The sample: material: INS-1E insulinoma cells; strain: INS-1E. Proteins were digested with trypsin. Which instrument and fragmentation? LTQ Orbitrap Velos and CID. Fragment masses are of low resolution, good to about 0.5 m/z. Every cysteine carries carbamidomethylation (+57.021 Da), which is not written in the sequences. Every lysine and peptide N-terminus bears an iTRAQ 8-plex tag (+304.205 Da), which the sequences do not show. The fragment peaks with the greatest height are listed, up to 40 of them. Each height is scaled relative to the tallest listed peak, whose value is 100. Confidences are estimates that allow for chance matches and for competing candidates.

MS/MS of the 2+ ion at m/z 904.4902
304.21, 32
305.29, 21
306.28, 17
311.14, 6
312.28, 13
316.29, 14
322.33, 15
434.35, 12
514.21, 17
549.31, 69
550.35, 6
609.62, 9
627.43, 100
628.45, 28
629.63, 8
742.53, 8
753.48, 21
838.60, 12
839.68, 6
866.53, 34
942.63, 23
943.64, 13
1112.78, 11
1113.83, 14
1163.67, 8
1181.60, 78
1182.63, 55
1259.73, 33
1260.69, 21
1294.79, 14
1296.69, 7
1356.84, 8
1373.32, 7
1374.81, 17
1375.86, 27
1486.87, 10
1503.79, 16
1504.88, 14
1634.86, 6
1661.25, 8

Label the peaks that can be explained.
| m/z | ion |
|---|---|
| 304.21 | y2 +ER |
| 514.21 | y4 +PL |
| 627.43 | y5 +I |
| 742.53 | y6 +D |
| 942.63 | y8 +SI |
| 1112.78 | y10 +GL |
| 1259.73 | y11 +F |
| 1374.81 | y12 +D |
| 434.35 | b1 +E |
| 549.31 | b2 +D |
| 753.48 | b4 +FG |
| 866.53 | b5 +L |
| 1181.60 | b8 +SID |
| 1294.79 | b9 +I |
| 1504.88 | b11 +PL |
| 1356.84 | y12-H2O |
| 1163.67 | b8-H2O |
| 1486.87 | b11-H2O |
| 838.60 | a5 or y7-NH3 |
| 550.35 | b2 M+1 |
| 628.45 | y5 M+1 |
| 943.64 | y8 M+1 |
| 1182.63 | b8 M+1 |
| 1260.69 | y11 M+1 |

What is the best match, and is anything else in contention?
EDFGLSIDIPLER
Match confidence: confident, 99%

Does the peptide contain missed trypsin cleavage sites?
None.

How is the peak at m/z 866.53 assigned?
The identity of the m/z 866.53 peak is b5: the first 5 residues (EDFGL), charge 1+.

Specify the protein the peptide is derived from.
U6 small nuclear RNA (adenine-(43)-N(6))-methyltransferase (Mettl16, D3Z9M1, Rattus norvegicus), residues 62 to 74.

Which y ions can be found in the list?
y2, y4, y5, y6, y8, y10, y11 and y12.